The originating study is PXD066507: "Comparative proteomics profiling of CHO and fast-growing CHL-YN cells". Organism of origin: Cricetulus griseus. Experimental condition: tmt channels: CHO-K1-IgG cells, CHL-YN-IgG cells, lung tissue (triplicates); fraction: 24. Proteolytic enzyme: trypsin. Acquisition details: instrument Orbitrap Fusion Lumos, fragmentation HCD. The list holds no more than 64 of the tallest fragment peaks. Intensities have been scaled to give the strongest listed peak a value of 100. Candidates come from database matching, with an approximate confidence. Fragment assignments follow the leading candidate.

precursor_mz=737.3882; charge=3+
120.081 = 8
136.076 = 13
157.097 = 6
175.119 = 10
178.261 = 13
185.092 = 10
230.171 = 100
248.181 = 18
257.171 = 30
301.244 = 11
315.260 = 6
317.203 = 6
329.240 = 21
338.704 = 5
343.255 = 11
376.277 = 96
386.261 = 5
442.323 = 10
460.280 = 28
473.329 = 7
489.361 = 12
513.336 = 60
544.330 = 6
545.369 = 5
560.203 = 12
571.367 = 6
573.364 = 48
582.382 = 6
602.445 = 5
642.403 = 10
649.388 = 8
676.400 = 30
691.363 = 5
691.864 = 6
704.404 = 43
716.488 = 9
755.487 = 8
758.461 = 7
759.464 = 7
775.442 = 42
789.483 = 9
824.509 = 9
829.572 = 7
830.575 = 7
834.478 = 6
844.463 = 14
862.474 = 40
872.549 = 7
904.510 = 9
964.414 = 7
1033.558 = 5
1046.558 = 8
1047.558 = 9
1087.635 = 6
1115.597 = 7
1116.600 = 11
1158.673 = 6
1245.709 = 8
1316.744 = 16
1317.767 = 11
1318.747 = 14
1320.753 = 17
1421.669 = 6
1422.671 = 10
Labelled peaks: 376.277 (y1) | 513.336 (y2) | 257.171 (y2²⁺) | 676.400 (y3) | 338.704 (y3²⁺) | 789.483 (y4) | 904.510 (y5) | 1033.558 (y6) | 329.240 (b1) | 460.280 (b2) | 573.364 (b3) | 704.404 (b4) | 775.442 (b5) | 862.474 (b6) | 1046.558 (b8) | 1421.669 (b11) | 844.463 (b6-H2O) | 301.244 (a1) | 545.369 (a3) | 834.478 (a6) | 157.097 (internal SP-CO) | 185.092 (internal SP) | 560.203 (internal PSMED) | 136.076 (imm(Y)) | 230.171 (whole tag) | 1047.558 (b8 13C)
First choice: (+229.16)-VMLMASPSMEDLYHK(+229.16)
Confidence: 99%
Mods: a TMT 6/10/11-plex tag on the N-terminus and a TMT 6/10/11-plex tag on K15 | Formula: C92[13C]8H162N20[15N]2O27S3 | Theoretical neutral mass: 2209.1351 Da | Mass error: +3.5 ppm | Bonds covered: 13 of 14 | Observed mass: 2209.143 Da
Probably mixed in: (+229.16)-LVEALC(+57.02)AEHQINLIK(+229.16) (3+), giving 442.323 (b2) | 489.361 (y2) | 571.367 (b3) | 602.445 (y3) | 642.403 (b4) | 716.488 (y4) | 755.487 (b5) | 829.572 (y5) | 1115.597 (b8)